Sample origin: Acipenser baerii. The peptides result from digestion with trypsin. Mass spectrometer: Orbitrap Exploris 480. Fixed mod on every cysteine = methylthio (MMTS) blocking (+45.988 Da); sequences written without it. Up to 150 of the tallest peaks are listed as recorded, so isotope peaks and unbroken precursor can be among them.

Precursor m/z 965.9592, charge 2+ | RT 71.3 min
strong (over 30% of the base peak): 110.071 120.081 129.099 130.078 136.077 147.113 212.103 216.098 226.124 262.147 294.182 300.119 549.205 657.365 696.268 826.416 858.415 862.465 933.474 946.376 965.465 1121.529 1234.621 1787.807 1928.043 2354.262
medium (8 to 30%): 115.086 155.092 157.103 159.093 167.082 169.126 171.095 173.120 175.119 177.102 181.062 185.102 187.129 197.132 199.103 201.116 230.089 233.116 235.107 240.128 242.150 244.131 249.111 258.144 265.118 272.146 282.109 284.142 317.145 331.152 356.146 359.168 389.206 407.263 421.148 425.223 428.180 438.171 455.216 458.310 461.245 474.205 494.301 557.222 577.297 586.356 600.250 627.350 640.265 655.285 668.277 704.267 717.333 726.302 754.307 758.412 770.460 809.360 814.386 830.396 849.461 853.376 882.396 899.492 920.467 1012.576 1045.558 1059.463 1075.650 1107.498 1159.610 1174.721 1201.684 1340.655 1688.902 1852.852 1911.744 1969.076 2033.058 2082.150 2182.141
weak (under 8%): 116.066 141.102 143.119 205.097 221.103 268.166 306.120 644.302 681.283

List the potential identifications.
SQPSDQEM[+15.9949]LEIYSLFK
P(correct): 99%
Alternatives: none

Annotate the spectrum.
120.081 (immonium F), 136.077 (immonium Y), 147.113 (y1), 216.098 (b2), 282.109 (internal PSD-H2O), 294.182 (y2), 300.119 (internal PSD), 407.263 (y3), 428.180 (internal QPSD), 494.301 (y4), 557.222 (internal PSDQE), 657.365 (y5), 754.307 (b7-H2O), 826.416 (y14-CH4SO^2), 858.415 (y14^2), 899.492 (y7), 1012.576 (y8), 1159.610 (y9)

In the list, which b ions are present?
b2.

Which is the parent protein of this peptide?
Voltage-dependent calcium channel gamma-like subunit (EOD39_1175, A0A444UFM3, Acipenser ruthenus), residues 110 to 125 (other genes whose proteins hold it: 2).